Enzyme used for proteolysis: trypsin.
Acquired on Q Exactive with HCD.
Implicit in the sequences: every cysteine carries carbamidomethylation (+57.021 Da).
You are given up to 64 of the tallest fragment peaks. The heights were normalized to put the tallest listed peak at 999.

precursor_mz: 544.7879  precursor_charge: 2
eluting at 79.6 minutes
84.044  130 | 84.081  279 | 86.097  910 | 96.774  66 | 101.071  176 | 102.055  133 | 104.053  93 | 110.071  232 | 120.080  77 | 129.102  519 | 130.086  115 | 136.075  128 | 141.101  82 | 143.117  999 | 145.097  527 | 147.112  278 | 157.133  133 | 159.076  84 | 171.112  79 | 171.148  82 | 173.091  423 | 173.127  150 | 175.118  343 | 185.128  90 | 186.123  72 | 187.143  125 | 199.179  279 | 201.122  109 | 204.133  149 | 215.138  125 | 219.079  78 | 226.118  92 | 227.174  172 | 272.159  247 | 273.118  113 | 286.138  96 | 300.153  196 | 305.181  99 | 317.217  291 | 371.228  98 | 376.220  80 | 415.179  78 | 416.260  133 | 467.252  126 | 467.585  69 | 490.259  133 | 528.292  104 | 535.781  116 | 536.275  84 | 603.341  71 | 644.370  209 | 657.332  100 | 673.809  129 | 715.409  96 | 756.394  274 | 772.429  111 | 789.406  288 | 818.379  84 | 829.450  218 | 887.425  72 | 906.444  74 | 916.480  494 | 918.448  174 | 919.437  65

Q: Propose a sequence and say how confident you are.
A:
  TASGGAVEGIAR	0.99

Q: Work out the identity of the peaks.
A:
y1	175.118
y4	416.260
y6	644.370
y7	715.409
y8	772.429
y9	829.450
y10	916.480
b2	173.091
a2	145.097
precursor-18^2	535.781
precursor-17^2	536.275
int. ASGG	273.118
int. VEG	286.138
int. AVE	300.153
immonium E-18	84.044
immonium L/I	86.097
immonium E	102.055

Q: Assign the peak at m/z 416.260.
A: The peak at m/z 416.260 is y4: the last 4 residues (GIAR), charge 1+.

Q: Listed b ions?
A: b2.

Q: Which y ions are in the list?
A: y1, y4, y6, y7, y8, y9 and y10.

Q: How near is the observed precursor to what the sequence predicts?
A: Error -0.9 ppm vs. calculated m/z 544.7884.